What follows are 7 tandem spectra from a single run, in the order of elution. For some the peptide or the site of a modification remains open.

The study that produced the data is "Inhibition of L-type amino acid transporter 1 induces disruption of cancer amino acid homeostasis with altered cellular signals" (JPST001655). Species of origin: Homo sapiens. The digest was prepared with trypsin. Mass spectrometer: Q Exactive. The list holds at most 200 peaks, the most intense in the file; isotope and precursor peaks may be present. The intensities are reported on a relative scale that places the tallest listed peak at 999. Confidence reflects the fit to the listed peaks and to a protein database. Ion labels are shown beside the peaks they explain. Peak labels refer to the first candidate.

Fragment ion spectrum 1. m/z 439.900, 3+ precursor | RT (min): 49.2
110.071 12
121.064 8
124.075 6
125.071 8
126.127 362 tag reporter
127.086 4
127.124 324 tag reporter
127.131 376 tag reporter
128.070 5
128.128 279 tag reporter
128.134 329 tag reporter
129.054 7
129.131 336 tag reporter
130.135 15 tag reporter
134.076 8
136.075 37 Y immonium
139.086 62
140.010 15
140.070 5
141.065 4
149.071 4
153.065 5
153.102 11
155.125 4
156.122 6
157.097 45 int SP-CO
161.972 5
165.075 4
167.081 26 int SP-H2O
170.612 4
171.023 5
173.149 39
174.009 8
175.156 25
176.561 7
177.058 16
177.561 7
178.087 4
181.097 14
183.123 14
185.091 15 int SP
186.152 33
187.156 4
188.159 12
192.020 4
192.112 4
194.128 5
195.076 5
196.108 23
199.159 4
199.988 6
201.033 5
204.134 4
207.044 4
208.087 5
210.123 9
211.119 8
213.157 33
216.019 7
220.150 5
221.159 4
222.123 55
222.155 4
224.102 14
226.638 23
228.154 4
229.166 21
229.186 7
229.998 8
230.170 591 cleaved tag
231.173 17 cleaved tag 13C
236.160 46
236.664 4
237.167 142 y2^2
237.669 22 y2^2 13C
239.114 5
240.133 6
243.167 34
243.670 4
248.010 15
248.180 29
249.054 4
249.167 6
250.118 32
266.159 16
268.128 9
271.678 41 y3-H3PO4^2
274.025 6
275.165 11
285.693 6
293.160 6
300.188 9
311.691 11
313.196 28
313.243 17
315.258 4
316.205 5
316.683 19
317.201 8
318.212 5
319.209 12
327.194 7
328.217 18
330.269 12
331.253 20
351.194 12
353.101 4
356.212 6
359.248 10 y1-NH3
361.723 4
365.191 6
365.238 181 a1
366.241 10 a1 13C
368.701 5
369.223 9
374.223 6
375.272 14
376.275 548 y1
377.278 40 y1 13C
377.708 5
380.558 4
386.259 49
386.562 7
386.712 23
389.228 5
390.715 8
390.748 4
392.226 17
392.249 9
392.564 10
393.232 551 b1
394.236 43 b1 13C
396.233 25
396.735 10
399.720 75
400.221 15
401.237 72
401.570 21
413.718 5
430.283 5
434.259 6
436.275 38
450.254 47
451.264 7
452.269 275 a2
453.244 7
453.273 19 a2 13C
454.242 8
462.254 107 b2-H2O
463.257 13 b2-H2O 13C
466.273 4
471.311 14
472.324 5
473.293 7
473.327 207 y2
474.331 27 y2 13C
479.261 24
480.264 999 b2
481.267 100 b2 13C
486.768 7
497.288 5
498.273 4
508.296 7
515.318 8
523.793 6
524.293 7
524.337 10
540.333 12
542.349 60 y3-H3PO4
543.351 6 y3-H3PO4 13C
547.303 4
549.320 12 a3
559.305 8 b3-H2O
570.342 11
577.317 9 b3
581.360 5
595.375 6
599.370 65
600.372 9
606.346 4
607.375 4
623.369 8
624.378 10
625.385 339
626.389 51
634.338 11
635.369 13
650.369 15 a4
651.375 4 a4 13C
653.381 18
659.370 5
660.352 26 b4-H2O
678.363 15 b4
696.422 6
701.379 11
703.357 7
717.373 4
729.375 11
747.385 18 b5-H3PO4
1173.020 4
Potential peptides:
* (tmt)-YSPTS(ph)PK(tmt)	98%
Mods: a TMT 6/10/11-plex tag on the N-terminus, phosphorylation on S5 and a TMT 6/10/11-plex tag on K7
Calculated mass: 1316.6783 Da
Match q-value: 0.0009
Protein match: DNA-directed RNA polymerase II subunit RPB1 (POLR2A, P24928)
Stretches of unproven order: none

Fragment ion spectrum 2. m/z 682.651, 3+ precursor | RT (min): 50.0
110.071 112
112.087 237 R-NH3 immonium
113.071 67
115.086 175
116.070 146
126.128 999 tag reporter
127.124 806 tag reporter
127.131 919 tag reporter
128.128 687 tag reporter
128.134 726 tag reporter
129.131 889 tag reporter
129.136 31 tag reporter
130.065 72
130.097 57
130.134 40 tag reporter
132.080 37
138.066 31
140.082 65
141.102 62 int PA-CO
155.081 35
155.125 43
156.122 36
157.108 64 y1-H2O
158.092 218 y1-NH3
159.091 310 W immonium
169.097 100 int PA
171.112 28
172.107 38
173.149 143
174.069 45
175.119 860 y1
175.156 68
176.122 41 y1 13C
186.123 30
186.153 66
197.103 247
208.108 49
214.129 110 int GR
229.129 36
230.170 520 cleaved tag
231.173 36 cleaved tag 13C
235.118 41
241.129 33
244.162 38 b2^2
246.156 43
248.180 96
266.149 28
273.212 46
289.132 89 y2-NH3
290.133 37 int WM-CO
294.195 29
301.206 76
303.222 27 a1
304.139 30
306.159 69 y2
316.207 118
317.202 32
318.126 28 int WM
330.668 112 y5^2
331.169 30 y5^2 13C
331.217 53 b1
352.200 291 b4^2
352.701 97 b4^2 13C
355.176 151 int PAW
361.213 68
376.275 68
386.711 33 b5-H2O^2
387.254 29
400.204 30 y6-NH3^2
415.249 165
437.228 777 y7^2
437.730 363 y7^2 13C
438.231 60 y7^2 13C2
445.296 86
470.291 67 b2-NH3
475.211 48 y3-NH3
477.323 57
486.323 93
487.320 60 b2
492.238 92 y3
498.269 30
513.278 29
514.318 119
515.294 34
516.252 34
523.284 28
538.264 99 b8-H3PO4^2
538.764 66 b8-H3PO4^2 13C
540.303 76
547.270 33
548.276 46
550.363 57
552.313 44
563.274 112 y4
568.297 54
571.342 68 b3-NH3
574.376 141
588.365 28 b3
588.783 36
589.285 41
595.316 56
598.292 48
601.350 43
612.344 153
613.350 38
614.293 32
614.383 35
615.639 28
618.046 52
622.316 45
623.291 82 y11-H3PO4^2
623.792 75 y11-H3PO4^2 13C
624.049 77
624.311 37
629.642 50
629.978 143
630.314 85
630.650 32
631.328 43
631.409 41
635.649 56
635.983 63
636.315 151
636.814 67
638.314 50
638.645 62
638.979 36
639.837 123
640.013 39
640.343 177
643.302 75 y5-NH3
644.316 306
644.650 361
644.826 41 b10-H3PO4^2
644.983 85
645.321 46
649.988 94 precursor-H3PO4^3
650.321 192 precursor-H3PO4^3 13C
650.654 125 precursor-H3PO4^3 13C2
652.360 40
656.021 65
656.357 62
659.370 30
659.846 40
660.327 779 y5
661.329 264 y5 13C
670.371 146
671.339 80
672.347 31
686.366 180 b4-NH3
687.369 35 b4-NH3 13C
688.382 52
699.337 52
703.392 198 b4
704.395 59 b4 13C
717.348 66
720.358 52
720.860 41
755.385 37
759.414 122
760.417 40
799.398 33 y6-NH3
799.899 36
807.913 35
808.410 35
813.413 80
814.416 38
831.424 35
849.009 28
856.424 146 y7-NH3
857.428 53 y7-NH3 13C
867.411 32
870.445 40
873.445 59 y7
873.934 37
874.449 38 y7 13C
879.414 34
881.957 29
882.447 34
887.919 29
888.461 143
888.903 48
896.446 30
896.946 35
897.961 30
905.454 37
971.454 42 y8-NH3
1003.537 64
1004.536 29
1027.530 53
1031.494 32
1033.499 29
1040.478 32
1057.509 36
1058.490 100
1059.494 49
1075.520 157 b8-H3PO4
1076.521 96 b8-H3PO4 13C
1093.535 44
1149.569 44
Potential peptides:
* (tmt)-TRTDSTS(ph)DGRPAWMR	80%
* (tmt)-TRTDS(ph)TSDGRPAWMR	10%
* (tmt)-TRTDST(ph)SDGRPAWMR	5%
Protein match: Cytoplasmic dynein 1 heavy chain 1 (DYNC1H1, Q14204)
Location: 4364-4378

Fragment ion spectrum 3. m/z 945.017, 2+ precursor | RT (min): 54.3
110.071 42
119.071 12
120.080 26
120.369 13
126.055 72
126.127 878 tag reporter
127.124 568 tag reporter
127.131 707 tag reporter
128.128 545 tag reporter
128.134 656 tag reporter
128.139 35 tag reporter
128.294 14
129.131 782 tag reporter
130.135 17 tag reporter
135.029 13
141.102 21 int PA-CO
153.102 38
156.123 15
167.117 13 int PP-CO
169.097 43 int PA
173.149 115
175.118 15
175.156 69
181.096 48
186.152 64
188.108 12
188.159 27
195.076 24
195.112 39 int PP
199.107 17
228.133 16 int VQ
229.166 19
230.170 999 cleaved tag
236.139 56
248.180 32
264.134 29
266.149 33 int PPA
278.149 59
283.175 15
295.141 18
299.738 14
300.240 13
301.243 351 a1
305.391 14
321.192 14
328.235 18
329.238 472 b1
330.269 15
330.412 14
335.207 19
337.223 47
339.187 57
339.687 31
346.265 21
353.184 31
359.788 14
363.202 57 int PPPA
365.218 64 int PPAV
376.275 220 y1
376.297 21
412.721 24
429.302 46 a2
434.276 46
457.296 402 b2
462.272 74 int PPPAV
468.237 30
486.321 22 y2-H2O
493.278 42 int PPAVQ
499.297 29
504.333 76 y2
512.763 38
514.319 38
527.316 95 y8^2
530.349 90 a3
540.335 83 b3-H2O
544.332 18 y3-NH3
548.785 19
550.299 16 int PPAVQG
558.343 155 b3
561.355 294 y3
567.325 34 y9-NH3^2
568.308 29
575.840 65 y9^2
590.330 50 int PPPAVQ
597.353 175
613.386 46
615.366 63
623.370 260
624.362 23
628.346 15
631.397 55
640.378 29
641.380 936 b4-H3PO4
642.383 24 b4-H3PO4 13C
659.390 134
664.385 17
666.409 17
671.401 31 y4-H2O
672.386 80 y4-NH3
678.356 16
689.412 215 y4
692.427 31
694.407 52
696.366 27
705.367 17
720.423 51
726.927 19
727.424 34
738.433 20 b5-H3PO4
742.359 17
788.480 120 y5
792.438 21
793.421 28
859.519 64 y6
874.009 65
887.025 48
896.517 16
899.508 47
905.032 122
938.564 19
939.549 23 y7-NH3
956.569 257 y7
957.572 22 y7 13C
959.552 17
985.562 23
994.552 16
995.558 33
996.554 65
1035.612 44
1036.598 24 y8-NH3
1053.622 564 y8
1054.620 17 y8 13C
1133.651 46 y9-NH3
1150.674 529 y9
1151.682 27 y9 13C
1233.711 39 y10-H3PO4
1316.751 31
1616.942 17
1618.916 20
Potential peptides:
* (tmt)-VQTT(ph)PPPAVQGQK(tmt)	99%
Mods: a TMT 6/10/11-plex tag on the N-terminus, phosphorylation on T4 and a TMT 6/10/11-plex tag on K13
Calculated mass: 1888.0225 Da
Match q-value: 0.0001
Protein match: AP2-associated protein kinase 1 (AAK1, Q2M2I8)
Location: 603-615
Stretches of unproven order: none

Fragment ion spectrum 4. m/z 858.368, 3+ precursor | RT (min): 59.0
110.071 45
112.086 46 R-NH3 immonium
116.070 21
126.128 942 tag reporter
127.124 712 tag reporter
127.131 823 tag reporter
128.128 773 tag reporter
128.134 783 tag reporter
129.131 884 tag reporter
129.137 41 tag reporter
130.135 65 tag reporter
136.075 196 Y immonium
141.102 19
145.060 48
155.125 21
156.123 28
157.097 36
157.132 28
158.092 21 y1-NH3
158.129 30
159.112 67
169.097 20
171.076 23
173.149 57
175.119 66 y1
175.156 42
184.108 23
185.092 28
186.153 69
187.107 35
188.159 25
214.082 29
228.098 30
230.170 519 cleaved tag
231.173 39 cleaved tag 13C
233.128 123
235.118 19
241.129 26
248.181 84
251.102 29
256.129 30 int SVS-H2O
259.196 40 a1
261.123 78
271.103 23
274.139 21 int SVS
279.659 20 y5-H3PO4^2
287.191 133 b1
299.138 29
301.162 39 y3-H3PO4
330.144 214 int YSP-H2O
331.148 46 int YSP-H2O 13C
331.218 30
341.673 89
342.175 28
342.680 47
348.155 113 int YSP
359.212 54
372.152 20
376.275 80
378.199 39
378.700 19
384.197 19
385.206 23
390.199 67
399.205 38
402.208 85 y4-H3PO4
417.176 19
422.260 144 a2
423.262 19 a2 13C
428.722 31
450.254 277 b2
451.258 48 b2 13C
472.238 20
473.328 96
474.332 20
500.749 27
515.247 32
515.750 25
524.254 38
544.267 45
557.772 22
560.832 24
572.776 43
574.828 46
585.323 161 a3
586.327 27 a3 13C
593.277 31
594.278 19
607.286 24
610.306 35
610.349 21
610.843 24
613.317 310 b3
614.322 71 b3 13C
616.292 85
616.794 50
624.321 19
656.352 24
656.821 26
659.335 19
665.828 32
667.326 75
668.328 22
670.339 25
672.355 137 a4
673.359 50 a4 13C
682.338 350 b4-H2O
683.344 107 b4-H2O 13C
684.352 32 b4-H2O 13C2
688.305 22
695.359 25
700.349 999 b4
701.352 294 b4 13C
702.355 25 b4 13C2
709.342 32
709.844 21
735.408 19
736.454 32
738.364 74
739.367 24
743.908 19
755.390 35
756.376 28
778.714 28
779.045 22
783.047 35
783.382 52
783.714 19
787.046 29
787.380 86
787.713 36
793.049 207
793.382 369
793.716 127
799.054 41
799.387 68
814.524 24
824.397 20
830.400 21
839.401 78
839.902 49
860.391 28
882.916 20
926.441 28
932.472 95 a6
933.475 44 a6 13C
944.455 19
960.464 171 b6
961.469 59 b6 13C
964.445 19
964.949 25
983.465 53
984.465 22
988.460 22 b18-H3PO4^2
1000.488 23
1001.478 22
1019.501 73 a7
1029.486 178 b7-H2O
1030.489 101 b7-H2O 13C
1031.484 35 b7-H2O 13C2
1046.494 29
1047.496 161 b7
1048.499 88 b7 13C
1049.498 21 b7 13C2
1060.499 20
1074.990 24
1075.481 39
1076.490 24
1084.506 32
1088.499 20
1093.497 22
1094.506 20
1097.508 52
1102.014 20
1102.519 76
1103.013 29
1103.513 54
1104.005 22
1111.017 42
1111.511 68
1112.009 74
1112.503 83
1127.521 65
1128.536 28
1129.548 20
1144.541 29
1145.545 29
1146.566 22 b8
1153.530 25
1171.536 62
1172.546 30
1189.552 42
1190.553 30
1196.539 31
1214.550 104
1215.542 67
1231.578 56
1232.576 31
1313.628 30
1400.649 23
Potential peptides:
* (tmt)-GYYSPYSVSGSGSTAGS(ph)RTGS(ph)R	20%
* (tmt)-GYYSPYSVS(ph)GSGSTAGSRTGS(ph)R	15%
* (tmt)-GYYSPYSVSGSGS(ph)TAGSRTGS(ph)R	10%
* (tmt)-GYYSPYSVSGSGST(ph)AGSRTGS(ph)R	10%

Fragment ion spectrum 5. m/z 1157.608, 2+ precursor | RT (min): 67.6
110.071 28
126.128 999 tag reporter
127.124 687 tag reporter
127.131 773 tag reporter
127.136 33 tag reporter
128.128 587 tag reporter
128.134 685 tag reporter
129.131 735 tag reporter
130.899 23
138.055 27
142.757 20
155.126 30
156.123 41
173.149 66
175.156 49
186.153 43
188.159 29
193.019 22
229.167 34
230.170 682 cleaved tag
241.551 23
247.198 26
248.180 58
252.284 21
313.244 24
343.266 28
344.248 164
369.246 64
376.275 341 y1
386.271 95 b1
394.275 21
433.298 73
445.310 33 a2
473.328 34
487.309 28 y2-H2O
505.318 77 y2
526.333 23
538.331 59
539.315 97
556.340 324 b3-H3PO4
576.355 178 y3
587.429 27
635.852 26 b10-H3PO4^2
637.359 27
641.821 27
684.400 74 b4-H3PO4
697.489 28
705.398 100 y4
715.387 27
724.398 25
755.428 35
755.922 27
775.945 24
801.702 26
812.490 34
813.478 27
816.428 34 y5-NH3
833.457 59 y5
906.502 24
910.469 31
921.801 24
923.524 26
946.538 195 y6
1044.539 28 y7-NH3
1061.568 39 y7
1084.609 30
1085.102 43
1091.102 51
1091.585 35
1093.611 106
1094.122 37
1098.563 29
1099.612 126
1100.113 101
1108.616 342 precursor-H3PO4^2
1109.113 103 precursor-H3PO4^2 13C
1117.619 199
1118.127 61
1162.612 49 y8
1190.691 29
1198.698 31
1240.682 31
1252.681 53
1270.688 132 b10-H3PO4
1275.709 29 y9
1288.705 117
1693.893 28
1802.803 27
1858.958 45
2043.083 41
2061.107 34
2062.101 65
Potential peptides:
* (tmt)-RST(ph)QGVTLTDLQEAEK(tmt)	40%
* (tmt)-RSTQGVT(ph)LTDLQEAEK(tmt)	35%
* (tmt)-RS(ph)TQGVTLTDLQEAEK(tmt)	20%
Protein match: Protein phosphatase 1 regulatory subunit 12A (PPP1R12A, O14974)
Location: 694-709

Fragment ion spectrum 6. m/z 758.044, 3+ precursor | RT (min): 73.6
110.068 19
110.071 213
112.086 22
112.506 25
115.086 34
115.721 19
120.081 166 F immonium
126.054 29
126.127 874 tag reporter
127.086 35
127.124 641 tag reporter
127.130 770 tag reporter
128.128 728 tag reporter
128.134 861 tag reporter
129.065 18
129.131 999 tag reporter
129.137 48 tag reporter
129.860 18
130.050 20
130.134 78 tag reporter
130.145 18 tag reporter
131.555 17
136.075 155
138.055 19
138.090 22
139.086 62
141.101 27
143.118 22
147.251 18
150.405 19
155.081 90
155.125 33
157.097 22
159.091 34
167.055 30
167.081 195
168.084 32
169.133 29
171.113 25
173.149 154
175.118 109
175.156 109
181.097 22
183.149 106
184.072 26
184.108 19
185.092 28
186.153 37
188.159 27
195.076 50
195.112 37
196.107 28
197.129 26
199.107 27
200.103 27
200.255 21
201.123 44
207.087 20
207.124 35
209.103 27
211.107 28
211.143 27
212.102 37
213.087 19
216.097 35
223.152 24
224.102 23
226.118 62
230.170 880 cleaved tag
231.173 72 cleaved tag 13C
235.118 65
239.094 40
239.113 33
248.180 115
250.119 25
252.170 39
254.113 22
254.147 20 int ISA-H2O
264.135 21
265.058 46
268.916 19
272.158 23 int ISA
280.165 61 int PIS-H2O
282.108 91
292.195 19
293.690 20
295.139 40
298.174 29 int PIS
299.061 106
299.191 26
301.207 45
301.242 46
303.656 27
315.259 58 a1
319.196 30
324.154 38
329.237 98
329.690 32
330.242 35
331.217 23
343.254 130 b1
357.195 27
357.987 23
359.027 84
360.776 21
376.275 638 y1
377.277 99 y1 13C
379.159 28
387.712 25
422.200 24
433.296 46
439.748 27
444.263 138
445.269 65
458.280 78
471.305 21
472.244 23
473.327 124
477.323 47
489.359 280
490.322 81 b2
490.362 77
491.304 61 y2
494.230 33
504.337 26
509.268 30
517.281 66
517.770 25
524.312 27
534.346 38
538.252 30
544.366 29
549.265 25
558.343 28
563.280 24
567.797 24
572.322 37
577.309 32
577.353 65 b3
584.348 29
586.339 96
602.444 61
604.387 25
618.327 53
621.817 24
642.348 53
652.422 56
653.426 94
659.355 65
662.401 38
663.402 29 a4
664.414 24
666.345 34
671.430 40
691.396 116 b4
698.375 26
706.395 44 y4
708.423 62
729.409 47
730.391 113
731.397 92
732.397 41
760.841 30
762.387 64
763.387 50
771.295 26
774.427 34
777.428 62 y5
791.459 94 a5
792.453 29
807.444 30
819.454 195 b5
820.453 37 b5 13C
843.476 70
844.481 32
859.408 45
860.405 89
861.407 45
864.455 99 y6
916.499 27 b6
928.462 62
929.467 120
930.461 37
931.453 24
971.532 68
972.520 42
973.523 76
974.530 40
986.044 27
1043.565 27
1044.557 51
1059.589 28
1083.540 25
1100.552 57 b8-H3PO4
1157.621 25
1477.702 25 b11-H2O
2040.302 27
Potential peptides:
* (tmt)-IFSNQPDS(ph)PISASQDK(tmt)	98%
Mods: a TMT 6/10/11-plex tag on the N-terminus, phosphorylation on S8 and a TMT 6/10/11-plex tag on K16
Calculated mass: 2271.1190 Da
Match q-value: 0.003
Protein match: Nephrocystin-4 (NPHP4, O75161)
Location: 135-150
Stretches of unproven order: D7-I10, S13-Q14

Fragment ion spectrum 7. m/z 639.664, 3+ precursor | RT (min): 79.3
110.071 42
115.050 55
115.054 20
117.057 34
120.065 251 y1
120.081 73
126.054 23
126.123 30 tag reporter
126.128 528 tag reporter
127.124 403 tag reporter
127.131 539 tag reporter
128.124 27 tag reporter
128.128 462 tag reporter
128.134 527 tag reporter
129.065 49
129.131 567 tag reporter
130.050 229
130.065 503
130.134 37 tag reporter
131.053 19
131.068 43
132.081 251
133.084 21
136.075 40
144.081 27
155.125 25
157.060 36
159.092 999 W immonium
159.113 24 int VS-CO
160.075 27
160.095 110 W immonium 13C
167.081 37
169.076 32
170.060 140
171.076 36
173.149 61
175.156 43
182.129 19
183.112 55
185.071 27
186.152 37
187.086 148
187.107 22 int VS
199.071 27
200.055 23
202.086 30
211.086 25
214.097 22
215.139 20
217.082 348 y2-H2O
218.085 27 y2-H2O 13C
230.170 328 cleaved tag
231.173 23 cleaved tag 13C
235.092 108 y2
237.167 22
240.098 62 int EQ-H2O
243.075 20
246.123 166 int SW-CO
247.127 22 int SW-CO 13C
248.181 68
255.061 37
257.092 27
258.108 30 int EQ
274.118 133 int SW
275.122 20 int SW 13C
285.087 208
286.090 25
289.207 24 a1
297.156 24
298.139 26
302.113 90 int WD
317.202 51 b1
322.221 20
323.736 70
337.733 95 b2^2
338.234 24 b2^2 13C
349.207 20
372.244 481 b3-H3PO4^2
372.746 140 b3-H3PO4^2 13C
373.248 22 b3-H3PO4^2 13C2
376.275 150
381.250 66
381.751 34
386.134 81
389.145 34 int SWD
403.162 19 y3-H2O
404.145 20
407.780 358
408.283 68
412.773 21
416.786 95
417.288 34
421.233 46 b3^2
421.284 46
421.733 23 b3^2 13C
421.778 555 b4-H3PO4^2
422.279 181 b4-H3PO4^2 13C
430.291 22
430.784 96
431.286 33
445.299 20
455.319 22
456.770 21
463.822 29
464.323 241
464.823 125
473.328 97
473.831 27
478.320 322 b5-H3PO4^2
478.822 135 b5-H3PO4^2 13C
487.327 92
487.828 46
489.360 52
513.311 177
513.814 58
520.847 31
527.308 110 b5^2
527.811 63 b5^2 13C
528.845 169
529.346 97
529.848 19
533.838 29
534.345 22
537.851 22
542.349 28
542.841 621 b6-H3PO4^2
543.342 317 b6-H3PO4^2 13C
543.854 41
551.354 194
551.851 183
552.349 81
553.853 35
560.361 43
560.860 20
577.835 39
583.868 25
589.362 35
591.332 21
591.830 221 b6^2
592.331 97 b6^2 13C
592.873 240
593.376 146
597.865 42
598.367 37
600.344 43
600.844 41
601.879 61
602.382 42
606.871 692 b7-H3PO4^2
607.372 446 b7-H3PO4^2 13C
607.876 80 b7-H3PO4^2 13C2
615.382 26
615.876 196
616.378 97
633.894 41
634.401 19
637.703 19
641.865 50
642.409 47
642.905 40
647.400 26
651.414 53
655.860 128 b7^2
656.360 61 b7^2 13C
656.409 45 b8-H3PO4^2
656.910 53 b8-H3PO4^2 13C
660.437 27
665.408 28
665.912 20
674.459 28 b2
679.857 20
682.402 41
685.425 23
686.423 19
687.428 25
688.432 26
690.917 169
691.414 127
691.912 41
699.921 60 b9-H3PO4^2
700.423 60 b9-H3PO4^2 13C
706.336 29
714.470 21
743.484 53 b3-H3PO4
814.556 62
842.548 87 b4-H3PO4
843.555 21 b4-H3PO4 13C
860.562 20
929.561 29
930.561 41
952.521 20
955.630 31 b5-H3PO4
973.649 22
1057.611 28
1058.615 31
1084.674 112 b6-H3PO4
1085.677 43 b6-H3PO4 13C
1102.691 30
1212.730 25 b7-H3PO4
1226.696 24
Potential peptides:
* (tmt)-SK(tmt)S(ph)VIEQVSWDT	99%
Mods: a TMT 6/10/11-plex tag on the N-terminus, a TMT 6/10/11-plex tag on K2 and phosphorylation on S3
Calculated mass: 1915.9698 Da
Protein match: Myosin phosphatase Rho-interacting protein (MPRIP, Q6WCQ1)
Location: 1014-1025
Stretches of unproven order: V4-I5, V8-W10